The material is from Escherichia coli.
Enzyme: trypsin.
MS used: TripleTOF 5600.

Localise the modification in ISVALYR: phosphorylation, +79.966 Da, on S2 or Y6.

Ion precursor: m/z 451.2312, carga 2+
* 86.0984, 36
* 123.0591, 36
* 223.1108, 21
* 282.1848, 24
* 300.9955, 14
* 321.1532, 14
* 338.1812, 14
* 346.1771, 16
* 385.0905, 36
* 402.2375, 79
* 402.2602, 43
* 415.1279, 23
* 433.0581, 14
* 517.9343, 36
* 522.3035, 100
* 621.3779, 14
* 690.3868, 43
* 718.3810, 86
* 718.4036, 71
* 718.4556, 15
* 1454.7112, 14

S2 is the site: IS[Phospho]VALYR. Placement on S2 fits y2 at 338.1812, y4 at 522.3035 and y5 at 621.3779; placement on Y6 does not.

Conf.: secure
Fragment assignments:
y4: 522.3035
precursor-H3PO4++: 402.2375
y6-H3PO4: 690.3868
imm. L/I: 86.0984
b3-H3PO4: 282.1848
y2-NH3: 321.1532
y2: 338.1812
y5: 621.3779